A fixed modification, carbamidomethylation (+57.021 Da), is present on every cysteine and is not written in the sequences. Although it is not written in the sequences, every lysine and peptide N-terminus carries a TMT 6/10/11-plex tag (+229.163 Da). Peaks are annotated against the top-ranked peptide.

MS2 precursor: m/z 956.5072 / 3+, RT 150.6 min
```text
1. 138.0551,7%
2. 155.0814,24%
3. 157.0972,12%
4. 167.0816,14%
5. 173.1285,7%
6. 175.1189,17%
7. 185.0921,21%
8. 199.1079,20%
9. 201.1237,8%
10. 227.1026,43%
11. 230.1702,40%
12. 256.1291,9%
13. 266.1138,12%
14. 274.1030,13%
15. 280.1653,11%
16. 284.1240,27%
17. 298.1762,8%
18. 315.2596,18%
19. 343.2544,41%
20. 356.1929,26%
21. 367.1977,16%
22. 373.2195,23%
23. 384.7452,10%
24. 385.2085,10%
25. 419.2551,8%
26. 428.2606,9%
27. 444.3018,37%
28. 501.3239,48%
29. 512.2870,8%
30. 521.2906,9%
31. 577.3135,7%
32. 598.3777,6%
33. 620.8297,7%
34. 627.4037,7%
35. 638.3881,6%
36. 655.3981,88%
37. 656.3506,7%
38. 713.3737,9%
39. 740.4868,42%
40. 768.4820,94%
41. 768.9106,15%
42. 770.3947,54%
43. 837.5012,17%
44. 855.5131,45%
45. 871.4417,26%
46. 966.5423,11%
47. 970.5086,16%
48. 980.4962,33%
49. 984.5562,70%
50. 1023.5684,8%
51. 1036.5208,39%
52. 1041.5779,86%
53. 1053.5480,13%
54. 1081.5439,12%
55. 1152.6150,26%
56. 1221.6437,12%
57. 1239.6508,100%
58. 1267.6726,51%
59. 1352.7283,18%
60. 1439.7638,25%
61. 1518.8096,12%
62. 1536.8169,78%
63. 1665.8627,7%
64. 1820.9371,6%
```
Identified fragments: y(1)+ (175.1189), y(3)+ (373.2195), y(5)+ (656.3506), y(6)+ (713.3737), y(7)+ (770.3947), y(8)+ (871.4417), y(9)+ (970.5086), b(1)+ (343.2544), b(2)+ (444.3018), b(3)+ (501.3239), b(4)+ (598.3777), b(5)+ (655.3981), b(6)+ (768.4820), b(7)+ (855.5131), b(8)+ (984.5562), b(9)+ (1041.5779), b(11)+ (1267.6726), y(3)-NH3+ (356.1929), y(10)-CH4SO+ (1053.5480), y(11)-CH4SO+ (1152.6150), y(12)-CH4SO+ (1239.6508), y(13)-CH4SO+ (1352.7283), y(14)-CH4SO+ (1439.7638), y(15)-CH4SO+ (1536.8169), y(16)-CH4SO+ (1665.8627), b(7)-H2O+ (837.5012), b(8)-H2O+ (966.5423), b(9)-H2O+ (1023.5684), a(1)+ (315.2596), a(5)+ (627.4037), a(6)+ (740.4868), int. GP (155.0814), int. PS-CO (157.0972), int. PS-H2O (167.0816), int. LS-CO (173.1285), int. PS (185.0921), int. PT (199.1079), int. LS (201.1237), int. PE (227.1026), int. TGP (256.1291), int. EGP-H2O (266.1138), int. SEG (274.1030), int. PSI-H2O (280.1653), int. EGP (284.1240), int. PSI (298.1762), int. PSIS (385.2085), intact tag (230.1702)
Proposed sequence: LTGPGLSEGPEPSISVM(ox)VTGGPWPTR
Certainty: fair, 80%
Not ruled out: LTGPGLSEGPEP(ox)SISVMVTGGPWPTR (speculative, 5%)
Localization is not certain.
Protein: Marginal zone B- and B1-cell-specific protein (MZB1, Q8WU39)

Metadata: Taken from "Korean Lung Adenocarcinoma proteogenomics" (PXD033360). The specimen is from Homo sapiens. Experimental condition: material: lung tissue; clinical group: never-smoker lung adenocarcinoma without EGFR or ALK alteration; extract: tryptic peptides, high-pH reversed-phase fraction, global proteome; fraction: 5. Digestion protease: trypsin. Acquisition details: instrument Q Exactive, fragmentation HCD.